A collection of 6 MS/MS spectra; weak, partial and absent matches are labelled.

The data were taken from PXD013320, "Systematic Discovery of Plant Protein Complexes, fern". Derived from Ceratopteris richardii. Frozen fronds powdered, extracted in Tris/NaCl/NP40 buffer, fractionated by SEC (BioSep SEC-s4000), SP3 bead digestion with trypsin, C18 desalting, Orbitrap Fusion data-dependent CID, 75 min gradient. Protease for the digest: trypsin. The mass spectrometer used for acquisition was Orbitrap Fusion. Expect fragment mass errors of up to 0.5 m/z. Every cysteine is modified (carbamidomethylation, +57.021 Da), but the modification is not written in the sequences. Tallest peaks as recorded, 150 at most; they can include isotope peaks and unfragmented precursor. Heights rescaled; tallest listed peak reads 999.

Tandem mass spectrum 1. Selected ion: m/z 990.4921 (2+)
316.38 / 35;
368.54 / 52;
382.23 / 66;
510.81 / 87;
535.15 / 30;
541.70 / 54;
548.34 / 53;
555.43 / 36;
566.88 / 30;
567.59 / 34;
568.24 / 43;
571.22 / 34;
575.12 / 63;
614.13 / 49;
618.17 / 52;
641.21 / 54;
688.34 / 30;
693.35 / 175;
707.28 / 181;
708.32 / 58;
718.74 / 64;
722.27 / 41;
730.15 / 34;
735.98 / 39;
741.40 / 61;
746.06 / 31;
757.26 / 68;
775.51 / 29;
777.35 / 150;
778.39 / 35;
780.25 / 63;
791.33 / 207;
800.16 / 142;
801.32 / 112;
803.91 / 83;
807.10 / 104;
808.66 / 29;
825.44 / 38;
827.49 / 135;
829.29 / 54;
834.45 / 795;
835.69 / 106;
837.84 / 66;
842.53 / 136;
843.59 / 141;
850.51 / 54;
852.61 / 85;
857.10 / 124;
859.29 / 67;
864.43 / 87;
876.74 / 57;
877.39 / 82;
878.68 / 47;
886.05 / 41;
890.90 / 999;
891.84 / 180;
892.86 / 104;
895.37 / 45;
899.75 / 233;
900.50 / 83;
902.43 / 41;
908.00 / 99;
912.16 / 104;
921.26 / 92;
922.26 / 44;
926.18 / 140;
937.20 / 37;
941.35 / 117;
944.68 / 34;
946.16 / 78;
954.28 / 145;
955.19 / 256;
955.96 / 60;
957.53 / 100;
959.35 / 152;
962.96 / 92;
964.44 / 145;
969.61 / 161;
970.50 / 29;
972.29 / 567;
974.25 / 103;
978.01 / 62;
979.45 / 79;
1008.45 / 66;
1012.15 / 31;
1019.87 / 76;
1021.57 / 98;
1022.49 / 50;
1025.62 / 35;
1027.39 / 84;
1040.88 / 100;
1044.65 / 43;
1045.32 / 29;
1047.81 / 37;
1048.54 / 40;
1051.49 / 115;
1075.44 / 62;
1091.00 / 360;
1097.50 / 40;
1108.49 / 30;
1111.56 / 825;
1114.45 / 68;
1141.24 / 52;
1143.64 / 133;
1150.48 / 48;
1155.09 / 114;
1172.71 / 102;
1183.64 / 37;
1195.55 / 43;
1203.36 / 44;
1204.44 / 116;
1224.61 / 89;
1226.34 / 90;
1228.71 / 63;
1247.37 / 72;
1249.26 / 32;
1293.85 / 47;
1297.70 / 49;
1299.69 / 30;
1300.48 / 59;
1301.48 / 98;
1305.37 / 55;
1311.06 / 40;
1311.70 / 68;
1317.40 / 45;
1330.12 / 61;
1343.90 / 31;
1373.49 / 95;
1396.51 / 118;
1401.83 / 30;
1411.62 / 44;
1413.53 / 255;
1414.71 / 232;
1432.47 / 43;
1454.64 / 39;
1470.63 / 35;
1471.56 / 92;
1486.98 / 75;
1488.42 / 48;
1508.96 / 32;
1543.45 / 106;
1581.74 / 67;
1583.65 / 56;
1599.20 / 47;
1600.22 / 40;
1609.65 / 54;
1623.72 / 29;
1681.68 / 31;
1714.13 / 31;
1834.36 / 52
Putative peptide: DAIAALNQEVM(ox)QIGQSIY, probability 80%
Neutral mass: 1978.970 Da
What each peak is:
- 955.19: y8
- 1609.65: y14
- 926.18: b9
- 1300.48: b12
- 1413.53: b13
- 1470.63: b14
- 937.20: y8-H2O
- 780.25: b8-NH3
- 1396.51: b13-NH3
- 641.21: a7
- 1414.71: b13 iso1

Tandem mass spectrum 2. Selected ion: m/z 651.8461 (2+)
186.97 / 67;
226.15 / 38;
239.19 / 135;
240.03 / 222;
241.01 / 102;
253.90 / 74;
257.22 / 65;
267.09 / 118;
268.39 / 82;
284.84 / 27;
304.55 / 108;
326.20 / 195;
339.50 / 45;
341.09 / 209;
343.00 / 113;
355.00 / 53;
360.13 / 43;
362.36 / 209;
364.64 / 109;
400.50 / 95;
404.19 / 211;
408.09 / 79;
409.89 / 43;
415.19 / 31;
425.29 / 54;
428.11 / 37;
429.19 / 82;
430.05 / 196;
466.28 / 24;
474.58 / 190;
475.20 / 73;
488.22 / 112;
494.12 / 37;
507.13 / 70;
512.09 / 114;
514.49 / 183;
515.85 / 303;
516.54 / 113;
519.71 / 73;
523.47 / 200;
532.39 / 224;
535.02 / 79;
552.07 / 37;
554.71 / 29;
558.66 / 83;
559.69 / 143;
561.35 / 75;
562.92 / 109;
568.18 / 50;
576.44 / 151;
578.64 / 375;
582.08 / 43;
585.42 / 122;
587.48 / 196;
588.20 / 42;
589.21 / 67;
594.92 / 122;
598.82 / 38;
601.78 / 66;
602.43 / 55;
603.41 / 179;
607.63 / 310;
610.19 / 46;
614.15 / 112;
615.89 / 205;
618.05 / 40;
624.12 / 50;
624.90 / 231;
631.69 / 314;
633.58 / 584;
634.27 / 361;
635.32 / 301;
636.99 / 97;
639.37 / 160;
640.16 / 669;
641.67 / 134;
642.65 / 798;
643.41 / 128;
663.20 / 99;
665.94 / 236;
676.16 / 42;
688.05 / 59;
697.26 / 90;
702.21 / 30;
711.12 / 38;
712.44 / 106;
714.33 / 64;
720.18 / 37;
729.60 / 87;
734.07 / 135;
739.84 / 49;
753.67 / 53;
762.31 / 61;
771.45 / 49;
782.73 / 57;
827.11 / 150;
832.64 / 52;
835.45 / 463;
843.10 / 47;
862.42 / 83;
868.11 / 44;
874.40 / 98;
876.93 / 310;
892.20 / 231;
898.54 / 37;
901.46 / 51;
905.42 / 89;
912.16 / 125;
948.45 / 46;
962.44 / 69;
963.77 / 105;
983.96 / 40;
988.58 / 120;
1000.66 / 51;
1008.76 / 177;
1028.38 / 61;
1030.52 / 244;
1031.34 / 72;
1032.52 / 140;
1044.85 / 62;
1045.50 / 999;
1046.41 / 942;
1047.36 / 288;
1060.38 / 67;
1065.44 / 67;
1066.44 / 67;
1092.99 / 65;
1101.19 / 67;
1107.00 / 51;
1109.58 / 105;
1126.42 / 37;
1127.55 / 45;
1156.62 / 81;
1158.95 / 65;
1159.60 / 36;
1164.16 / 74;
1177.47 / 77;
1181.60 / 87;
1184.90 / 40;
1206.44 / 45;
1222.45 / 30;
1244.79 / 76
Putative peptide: KQPLDSTGATQR as its M+1 isotope, probability 99%
Monoisotopic mass: 1300.6735 Da
Backbone bonds with an ion: 8 of 11
Neutral mass: 1301.678 Da (M+1 peak)
What each peak is:
- 404.19: y3
- 532.39: y5
- 633.58: y6
- 835.45: y8
- 948.45: y9
- 1045.50: y10
- 523.47: y10^2
- 587.48: y11^2
- 257.22: b2
- 898.54: b9
- 1127.55: b11
- 1156.62: y11-NH3
- 239.19: b2-H2O
- 240.03: b2-NH3
- 1109.58: b11-H2O
- 326.20: a3
- 642.65: parent-H2O^2

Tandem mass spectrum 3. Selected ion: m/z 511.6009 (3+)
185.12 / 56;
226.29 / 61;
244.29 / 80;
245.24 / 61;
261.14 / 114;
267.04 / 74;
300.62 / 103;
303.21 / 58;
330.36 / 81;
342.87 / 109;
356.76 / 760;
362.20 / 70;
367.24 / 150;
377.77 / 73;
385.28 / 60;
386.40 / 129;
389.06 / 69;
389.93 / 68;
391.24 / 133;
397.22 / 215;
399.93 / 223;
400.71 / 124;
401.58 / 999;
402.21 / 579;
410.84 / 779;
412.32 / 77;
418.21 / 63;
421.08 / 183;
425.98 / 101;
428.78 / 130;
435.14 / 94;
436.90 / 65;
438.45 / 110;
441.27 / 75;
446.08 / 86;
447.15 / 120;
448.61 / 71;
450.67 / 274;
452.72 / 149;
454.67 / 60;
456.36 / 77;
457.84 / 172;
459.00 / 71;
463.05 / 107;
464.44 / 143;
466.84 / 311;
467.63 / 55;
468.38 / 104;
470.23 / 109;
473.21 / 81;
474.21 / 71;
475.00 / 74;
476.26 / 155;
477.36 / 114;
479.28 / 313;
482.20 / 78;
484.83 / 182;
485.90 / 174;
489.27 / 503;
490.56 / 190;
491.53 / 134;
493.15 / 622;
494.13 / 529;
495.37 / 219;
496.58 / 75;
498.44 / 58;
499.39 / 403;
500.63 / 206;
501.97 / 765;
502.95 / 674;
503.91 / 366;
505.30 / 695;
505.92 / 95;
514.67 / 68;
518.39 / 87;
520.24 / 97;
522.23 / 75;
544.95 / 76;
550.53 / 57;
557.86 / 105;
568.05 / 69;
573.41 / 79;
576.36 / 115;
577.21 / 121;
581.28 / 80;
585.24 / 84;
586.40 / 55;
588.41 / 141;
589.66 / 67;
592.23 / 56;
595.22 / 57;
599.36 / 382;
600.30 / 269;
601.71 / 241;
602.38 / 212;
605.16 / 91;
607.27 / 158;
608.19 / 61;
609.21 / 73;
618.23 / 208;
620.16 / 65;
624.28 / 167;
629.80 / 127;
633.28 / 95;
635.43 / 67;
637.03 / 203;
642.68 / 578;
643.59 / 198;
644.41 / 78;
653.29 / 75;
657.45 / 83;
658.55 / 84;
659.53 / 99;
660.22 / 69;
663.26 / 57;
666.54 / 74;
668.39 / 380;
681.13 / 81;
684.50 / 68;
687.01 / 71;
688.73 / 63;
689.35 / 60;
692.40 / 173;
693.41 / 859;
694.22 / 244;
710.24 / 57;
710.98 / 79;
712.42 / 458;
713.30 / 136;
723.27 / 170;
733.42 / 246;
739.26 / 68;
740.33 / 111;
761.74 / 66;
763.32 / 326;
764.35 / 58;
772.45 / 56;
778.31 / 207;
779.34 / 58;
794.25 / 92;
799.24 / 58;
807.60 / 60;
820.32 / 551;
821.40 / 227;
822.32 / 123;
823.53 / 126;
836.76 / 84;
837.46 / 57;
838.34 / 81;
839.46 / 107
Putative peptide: DKIELLSDEADGVK as its M+1 isotope, probability 99%
Monoisotopic mass: 1530.7777 Da
Backbone bonds with an ion: 9 of 13
Neutral mass: 1531.781 Da (M+1 peak)
What each peak is:
- 303.21: y3
- 418.21: y4
- 489.27: y5
- 618.23: y6
- 733.42: y7
- 367.24: y7^2
- 820.32: y8
- 410.84: y8^2
- 588.41: y11^2
- 599.36: b5
- 712.42: b6
- 356.76: b6^2
- 457.84: b8^2
- 557.86: b10^2
- 693.41: b13^2
- 581.28: b5-H2O
- 505.30: parent-H2O^3
- 713.30: b6 iso1
- 821.40: y8 iso1

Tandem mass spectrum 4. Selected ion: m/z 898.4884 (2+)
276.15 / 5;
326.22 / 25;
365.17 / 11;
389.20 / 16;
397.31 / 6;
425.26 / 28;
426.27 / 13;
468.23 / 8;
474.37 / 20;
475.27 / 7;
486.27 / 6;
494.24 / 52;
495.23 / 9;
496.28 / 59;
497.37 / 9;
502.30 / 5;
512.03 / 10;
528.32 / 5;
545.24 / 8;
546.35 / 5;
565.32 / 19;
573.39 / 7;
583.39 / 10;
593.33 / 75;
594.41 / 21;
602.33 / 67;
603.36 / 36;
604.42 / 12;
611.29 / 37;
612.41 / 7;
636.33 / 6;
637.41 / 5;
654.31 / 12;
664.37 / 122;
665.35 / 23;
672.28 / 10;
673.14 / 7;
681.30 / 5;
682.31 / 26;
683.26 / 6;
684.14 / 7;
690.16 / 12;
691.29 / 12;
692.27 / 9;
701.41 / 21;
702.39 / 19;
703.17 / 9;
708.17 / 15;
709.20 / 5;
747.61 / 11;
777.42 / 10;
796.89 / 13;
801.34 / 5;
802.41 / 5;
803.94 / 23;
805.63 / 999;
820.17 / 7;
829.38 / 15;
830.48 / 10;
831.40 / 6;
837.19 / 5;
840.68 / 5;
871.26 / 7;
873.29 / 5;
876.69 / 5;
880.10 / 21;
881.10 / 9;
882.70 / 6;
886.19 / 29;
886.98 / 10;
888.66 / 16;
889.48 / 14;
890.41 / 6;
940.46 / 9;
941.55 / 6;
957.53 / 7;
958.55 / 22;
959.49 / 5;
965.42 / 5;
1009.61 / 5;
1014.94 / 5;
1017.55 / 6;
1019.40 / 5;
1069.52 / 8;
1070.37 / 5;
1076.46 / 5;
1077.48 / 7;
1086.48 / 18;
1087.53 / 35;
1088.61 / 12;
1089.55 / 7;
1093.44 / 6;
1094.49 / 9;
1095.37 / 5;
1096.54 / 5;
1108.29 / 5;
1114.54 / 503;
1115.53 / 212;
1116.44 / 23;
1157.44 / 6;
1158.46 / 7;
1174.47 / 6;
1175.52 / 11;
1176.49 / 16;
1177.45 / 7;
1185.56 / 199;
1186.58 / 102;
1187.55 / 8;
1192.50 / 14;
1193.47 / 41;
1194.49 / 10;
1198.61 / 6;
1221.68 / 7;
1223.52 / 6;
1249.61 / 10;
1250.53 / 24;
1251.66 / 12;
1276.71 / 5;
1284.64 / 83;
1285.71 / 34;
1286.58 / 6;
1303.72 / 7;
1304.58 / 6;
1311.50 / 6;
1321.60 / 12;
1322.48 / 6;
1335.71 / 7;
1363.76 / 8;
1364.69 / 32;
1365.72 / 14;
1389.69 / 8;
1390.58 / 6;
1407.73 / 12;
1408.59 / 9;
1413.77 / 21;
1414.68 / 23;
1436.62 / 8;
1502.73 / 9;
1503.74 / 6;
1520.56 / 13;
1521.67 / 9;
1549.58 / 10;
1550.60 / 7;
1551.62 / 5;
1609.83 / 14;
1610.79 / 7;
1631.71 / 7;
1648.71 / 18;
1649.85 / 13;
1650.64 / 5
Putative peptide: SVPVEVAPETDVALIEK, probability 99%
Monoisotopic mass: 1794.9615 Da
Backbone bonds with an ion: 5 of 16
Neutral mass: 1794.962 Da
What each peak is:
- 1114.54: y10
- 1185.56: y11
- 1284.64: y12
- 1413.77: y13
- 805.63: y15^2
- 611.29: b6
- 682.31: b7
- 494.24: b5-H2O
- 664.37: b7-H2O
- 495.23: b5-H2O iso1
- 612.41: b6 iso1
- 665.35: b7-H2O iso1
- 683.26: b7 iso1
- 1115.53: y10 iso1
- 1186.58: y11 iso1
- 1285.71: y12 iso1
- 1414.68: y13 iso1

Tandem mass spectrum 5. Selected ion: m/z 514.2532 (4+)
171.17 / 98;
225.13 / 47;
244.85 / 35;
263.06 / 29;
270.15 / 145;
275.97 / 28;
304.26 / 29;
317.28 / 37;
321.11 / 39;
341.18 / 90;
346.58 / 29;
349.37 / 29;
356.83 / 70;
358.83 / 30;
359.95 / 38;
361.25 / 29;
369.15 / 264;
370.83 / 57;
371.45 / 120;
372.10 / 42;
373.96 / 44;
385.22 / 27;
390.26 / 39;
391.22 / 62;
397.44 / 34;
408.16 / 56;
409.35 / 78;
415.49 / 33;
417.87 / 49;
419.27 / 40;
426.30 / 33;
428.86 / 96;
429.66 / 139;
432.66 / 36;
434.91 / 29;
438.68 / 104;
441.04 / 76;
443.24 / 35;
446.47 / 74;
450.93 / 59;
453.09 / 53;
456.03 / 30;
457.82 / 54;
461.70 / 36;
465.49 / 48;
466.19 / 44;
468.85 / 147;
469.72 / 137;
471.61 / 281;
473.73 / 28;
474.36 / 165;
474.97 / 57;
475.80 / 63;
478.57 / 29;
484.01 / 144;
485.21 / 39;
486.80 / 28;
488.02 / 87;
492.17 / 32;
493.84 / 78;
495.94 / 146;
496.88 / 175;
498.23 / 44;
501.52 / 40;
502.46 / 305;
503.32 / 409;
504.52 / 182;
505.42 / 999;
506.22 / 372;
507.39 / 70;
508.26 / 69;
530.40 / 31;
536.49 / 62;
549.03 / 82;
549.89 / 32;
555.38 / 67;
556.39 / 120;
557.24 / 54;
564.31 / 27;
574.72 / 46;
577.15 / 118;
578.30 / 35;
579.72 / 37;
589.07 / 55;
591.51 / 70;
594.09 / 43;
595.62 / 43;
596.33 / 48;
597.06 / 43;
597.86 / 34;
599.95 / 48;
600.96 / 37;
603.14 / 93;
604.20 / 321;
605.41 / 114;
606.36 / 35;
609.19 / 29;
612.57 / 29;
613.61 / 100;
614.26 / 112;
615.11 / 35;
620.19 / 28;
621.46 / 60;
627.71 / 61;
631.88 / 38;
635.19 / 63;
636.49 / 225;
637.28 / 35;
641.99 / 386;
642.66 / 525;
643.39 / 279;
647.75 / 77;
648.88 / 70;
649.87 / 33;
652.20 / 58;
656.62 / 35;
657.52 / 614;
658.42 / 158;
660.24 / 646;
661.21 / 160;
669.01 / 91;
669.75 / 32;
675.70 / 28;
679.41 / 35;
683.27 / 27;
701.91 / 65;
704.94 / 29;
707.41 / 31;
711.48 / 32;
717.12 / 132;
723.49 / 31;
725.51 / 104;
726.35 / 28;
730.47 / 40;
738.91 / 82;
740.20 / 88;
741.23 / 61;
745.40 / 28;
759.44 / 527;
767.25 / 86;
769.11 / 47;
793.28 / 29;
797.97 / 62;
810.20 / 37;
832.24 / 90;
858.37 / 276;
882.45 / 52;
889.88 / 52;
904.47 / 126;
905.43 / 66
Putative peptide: KFDEGYSDHKEITGEAVK as its M+1 isotope, probability 99%
Monoisotopic mass: 2051.9800 Da
Backbone bonds with an ion: 12 of 17
Neutral mass: 2052.984 Da (M+1 peak)
What each peak is:
- 317.28: y3
- 503.32: y5
- 488.02: y9^2
- 556.39: y10^2
- 614.26: y11^2
- 657.52: y12^2
- 438.68: y12^3
- 738.91: y13^2
- 832.24: y15^2
- 642.66: y17^3
- 391.22: b3
- 577.15: b5
- 740.20: b6
- 471.61: b8^2
- 669.01: b11^2
- 725.51: b12^2
- 904.47: b16^2
- 604.20: y6 or b10^2
- 578.30: b5 iso1

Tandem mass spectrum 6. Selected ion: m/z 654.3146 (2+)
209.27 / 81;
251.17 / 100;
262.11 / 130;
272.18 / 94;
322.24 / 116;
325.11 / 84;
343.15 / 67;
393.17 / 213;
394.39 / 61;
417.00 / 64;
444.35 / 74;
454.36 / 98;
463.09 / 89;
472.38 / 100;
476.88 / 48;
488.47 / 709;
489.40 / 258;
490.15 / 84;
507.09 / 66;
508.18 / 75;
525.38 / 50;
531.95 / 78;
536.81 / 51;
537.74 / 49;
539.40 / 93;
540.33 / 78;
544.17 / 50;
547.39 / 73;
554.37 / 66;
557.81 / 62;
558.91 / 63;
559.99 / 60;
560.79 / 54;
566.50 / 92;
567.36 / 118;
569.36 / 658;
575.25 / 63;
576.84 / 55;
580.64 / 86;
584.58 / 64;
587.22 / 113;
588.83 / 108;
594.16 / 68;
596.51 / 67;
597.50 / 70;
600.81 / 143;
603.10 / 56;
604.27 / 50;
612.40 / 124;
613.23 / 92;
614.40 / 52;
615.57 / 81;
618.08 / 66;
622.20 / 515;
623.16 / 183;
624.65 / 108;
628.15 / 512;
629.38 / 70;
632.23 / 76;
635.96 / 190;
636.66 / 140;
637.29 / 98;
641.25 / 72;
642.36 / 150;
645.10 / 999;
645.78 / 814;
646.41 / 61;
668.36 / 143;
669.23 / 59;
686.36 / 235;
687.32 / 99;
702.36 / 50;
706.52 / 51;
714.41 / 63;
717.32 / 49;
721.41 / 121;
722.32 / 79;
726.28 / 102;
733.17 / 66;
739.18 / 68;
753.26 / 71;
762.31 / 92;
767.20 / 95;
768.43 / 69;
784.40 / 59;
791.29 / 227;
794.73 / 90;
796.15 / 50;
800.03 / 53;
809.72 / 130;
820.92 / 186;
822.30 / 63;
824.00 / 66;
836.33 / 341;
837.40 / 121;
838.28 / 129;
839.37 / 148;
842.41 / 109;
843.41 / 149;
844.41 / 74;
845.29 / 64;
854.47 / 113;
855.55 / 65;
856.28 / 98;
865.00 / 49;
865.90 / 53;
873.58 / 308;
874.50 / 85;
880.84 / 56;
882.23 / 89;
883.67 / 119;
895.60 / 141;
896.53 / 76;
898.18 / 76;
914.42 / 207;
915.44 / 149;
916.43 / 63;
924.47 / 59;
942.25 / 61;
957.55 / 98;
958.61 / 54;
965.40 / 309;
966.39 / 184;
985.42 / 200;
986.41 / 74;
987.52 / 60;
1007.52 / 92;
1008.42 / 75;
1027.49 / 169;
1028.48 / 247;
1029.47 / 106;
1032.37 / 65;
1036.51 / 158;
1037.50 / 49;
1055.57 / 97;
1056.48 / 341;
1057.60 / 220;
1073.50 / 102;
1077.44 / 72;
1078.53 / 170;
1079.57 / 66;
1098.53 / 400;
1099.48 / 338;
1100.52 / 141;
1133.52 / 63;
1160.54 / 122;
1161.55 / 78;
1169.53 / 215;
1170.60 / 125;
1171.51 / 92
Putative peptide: GITAEDVNN(deam)AFR, probability 95%; or GITAEDVN(deam)NAFR, probability 5%
These differ only in where the modification sits.
Monoisotopic mass: 1306.6153 Da
Backbone bonds with an ion: 10 of 11
Neutral mass: 1306.615 Da
What each peak is for the first candidate:
- 322.24: y2
- 393.17: y3
- 508.18: y4
- 622.20: y5
- 721.41: y6
- 836.33: y7
- 965.40: y8
- 1036.51: y9
- 569.36: y10^2
- 272.18: b3
- 343.15: b4
- 587.22: b6
- 686.36: b7
- 986.41: b10
- 1133.52: b11
- 325.11: b4-H2O
- 668.36: b7-H2O
- 645.10: parent-H2O^2
- 623.16: y5 iso1
- 669.23: b7-H2O iso1
- 687.32: b7 iso1
- 837.40: y7 iso1
- 966.39: y8 iso1
- 1037.50: y9 iso1